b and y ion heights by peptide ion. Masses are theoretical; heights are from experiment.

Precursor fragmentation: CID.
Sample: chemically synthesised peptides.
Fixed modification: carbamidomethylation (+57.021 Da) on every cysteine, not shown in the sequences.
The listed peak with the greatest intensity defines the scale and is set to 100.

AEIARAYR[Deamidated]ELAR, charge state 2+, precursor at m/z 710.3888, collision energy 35
1. '201.09': 1 [b2]
2. '246.16': 3 [y2]
3. '314.17': 5 [b3]
4. '359.24': 37 [y3]
5. '385.21': 2 [b4]
6. '488.28': 44 [y4]
7. '518.29': 1 [y8^2]
8. '531.27': 3 [b9^2]
9. '541.31': 13 [b5]
10. '553.81': 2 [y9^2]
11. '587.81': 2 [b10^2]
12. '610.35': 100 [y10^2]
13. '612.35': 5 [b6]
14. '645.37': 4 [y5]
15. '674.87': 2 [y11^2]
16. '775.41': 8 [b7]
17. '808.43': 7 [y6]
18. '879.47': 15 [y7]
19. '932.49': 5 [b8]
20. '1061.54': 28 [b9]
21. '1174.62': 10 [b10]
22. '1219.69': 2 [y10]
23. '1245.66': 18 [b11]

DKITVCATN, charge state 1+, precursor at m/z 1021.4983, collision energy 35
1. '357.21': 5 [b3]
2. '458.26': 6 [b4]
3. '465.18': 10 [y4]
4. '557.33': 44 [b5]
5. '564.24': 5 [y5]
6. '665.29': 13 [y6]
7. '717.36': 23 [b6]
8. '778.38': 8 [y7]
9. '788.40': 52 [b7]
10. '889.44': 100 [b8]
11. '906.47': 34 [y8]

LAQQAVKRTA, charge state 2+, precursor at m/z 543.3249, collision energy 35
1. '185.13': 13 [b2]
2. '313.19': 20 [b3]
3. '323.21': 2 [y6^2]
4. '347.20': 65 [y3]
5. '387.24': 9 [y7^2]
6. '441.25': 13 [b4]
7. '448.28': 56 [b8^2]
8. '451.26': 70 [y8^2]
9. '475.30': 76 [y4]
10. '486.78': 83 [y9^2]
11. '498.80': 48 [b9^2]
12. '512.28': 35 [b5]
13. '574.37': 78 [y5]
14. '611.35': 20 [b6]
15. '645.40': 100 [y6]
16. '739.45': 6 [b7]
17. '773.46': 76 [y7]
18. '895.55': 4 [b8]
19. '901.52': 15 [y8]
20. '972.56': 2 [y9]

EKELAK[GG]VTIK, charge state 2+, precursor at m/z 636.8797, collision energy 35
1. '258.14': 11 [b2]
2. '260.20': 11 [y2]
3. '286.16': 3 [b5^2]
4. '351.73': 4 [y5^2]
5. '361.24': 32 [y3]
6. '387.19': 25 [b3]
7. '407.23': 1 [b6^2]
8. '443.79': 2 [y7^2]
9. '460.31': 45 [y4]
10. '500.27': 16 [b4]
11. '507.28': 5 [b8^2]
12. '508.31': 5 [y8^2]
13. '563.83': 30 [b9^2]
14. '571.31': 52 [b5]
15. '572.36': 72 [y9^2]
16. '702.45': 77 [y5]
17. '773.49': 100 [y6]
18. '813.45': 15 [b6]
19. '886.57': 83 [y7]
20. '912.51': 16 [b7]
21. '1013.56': 10 [b8]
22. '1015.61': 92 [y8]
23. '1126.65': 25 [b9]

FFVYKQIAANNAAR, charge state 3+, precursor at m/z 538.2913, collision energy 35
1. '175.12': 1 [y1]
2. '246.16': 3 [y2]
3. '273.14': 2 [y5^2]
4. '295.14': 31 [b2]
5. '308.66': 4 [y6^2]
6. '317.19': 6 [y3]
7. '344.18': 4 [y7^2]
8. '394.21': 11 [b3]
9. '400.72': 3 [y8^2]
10. '407.22': 3 [b6^2]
11. '431.24': 10 [y4]
12. '463.76': 11 [b7^2]
13. '464.75': 4 [y9^2]
14. '499.28': 19 [b8^2]
15. '528.80': 8 [y10^2]
16. '545.28': 18 [y5]
17. '557.28': 4 [b4]
18. '591.82': 8 [b10^2]
19. '610.33': 30 [y11^2]
20. '616.32': 35 [y6]
21. '648.84': 10 [b11^2]
22. '659.86': 100 [y12^2]
23. '684.36': 7 [b12^2]
24. '685.37': 3 [b5]
25. '687.35': 19 [y7]
26. '719.88': 2 [b13^2]
27. '733.40': 12 [y13^2]
28. '800.44': 2 [y8]
29. '813.43': 5 [b6]
30. '926.51': 5 [b7]
31. '928.50': 2 [y9]
32. '997.55': 4 [b8]
33. '1068.59': 1 [b9]

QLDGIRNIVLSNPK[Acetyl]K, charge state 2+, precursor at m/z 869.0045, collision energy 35
1. '317.22': 6 [y2]
2. '414.27': 30 [y3]
3. '470.79': 1 [y8^2]
4. '505.29': 1 [b9^2]
5. '528.31': 7 [y4]
6. '605.35': 3 [b11^2]
7. '605.87': 2 [y10^2]
8. '615.35': 18 [y5]
9. '662.37': 3 [b12^2]
10. '683.38': 2 [b6]
11. '690.92': 100 [y12^2]
12. '710.90': 4 [b13^2]
13. '728.43': 21 [y6]
14. '748.43': 10 [y13^2]
15. '795.95': 6 [b14^2]
16. '797.43': 5 [b7]
17. '827.50': 13 [y7]
18. '910.51': 8 [b8]
19. '940.58': 4 [y8]
20. '1009.58': 23 [b9]
21. '1054.63': 5 [y9]
22. '1122.66': 20 [b10]
23. '1209.69': 10 [b11]
24. '1210.73': 7 [y10]
25. '1323.74': 36 [b12]
26. '1380.83': 4 [y12]
27. '1420.79': 3 [b13]
28. '1495.86': 2 [y13]
29. '1590.90': 5 [b14]

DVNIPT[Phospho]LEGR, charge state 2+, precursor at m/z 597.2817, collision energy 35
1. '215.10': 4 [b2]
2. '232.14': 2 [y2]
3. '329.15': 31 [b3]
4. '361.18': 3 [y3]
5. '376.67': 1 [y6^2]
6. '442.23': 40 [b4]
7. '490.23': 12 [y8^2]
8. '539.28': 5 [b5]
9. '655.28': 4 [y5]
10. '752.33': 100 [y6]
11. '833.38': 2 [b7]
12. '865.42': 5 [y7]
13. '962.42': 2 [b8]
14. '979.46': 6 [y8]